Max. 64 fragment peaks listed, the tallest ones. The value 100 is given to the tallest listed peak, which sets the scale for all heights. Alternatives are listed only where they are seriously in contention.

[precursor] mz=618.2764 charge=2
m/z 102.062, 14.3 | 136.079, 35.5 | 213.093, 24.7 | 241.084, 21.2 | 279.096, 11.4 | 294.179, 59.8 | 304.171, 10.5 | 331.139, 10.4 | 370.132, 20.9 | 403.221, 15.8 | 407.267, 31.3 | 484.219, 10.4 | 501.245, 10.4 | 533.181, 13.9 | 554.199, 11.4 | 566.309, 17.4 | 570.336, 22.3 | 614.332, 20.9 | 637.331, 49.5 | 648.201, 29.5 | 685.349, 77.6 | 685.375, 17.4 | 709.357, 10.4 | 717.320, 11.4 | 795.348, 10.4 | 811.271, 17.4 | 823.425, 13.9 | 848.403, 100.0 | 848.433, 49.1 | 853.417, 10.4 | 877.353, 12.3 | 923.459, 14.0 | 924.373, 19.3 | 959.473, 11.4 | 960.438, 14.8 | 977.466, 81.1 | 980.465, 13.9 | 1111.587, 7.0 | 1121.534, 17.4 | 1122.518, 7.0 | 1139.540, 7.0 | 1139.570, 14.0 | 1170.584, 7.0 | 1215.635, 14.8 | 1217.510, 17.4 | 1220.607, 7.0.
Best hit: EEEYDYLFK - 99%
Molecular formula: C58H78N10O20
Monoisotopic mass: 1234.5394 Da
Source protein: Ras-related protein Rab-25 (D915_003670, A0A4E0RHR7)
Assigned peaks: b(2)-18 at 241.084, y(2) at 294.179, y(3) at 407.267, b(4)-18 at 533.181, y(4) at 570.336, y(5) at 685.349, b(6)-18 at 811.271, y(6) at 848.433, b(7)-18 at 924.373, y(7)-17 at 960.438, y(7) at 977.466

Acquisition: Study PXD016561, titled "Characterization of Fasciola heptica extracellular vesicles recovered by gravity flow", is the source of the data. The sample was prepared from Fasciola hepatica. The sample: material: extracellular vesicles from excretory-secretory products; time: adult stage, 5 h culture; extract: gravity flow dialysis isolation. Proteolysis was carried out with trypsin.